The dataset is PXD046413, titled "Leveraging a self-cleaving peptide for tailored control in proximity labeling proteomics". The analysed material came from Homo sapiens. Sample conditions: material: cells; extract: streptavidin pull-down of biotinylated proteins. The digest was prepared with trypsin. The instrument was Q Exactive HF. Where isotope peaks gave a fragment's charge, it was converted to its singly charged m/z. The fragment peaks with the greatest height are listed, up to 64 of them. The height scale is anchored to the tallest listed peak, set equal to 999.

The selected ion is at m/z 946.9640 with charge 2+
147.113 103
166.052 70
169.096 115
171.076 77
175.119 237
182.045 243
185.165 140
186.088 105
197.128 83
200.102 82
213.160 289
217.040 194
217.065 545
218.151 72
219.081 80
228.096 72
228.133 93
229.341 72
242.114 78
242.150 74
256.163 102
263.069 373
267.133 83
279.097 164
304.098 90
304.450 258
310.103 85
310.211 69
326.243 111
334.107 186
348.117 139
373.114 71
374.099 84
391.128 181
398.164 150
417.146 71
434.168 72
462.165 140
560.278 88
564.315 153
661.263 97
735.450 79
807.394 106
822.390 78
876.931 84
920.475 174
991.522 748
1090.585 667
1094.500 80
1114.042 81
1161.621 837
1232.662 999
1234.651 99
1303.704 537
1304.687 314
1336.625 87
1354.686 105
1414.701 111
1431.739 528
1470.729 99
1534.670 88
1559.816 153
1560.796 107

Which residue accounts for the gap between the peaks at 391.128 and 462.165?
Gap 71.037: alanine (A), residue mass 71.037.

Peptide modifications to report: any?
Yes, modified as follows: oxidation on M2.

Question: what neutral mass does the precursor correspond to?
1891.913 Da, obtained as 2 × (m/z − 1.00728).

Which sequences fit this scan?
DM(ox)AGAQAAAVALNEEFLR
Est. probability: 99%

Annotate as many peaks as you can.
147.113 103 unassigned
166.052 70 unassigned
169.096 115 unassigned
171.076 77 unassigned
175.119 237 y1
182.045 243 unassigned
185.165 140 unassigned
186.088 105 unassigned
197.128 83 unassigned
200.102 82 int AQ
213.160 289 unassigned
217.040 194 unassigned
217.065 545 unassigned
218.151 72 unassigned
219.081 80 int M(ox)A
228.096 72 unassigned
228.133 93 int LN
229.341 72 unassigned
242.114 78 unassigned
242.150 74 int AAV
256.163 102 unassigned
263.069 373 b2
267.133 83 unassigned
279.097 164 unassigned
304.098 90 unassigned
304.450 258 unassigned
310.103 85 unassigned
310.211 69 unassigned
326.243 111 unassigned
334.107 186 b3
348.117 139 unassigned
373.114 71 b4-H2O
374.099 84 unassigned
391.128 181 b4
398.164 150 b5-CH4SO
417.146 71 unassigned
434.168 72 a5
462.165 140 b5
560.278 88 unassigned
564.315 153 y4
661.263 97 b7
735.450 79 unassigned
807.394 106 y6
822.390 78 unassigned
876.931 84 unassigned
920.475 174 y7
991.522 748 y8
1090.585 667 y9
1094.500 80 unassigned
1114.042 81 unassigned
1161.621 837 y10
1232.662 999 y11
1234.651 99 unassigned
1303.704 537 y12
1304.687 314 unassigned
1336.625 87 unassigned
1354.686 105 unassigned
1414.701 111 unassigned
1431.739 528 y13
1470.729 99 unassigned
1534.670 88 unassigned
1559.816 153 y15
1560.796 107 unassigned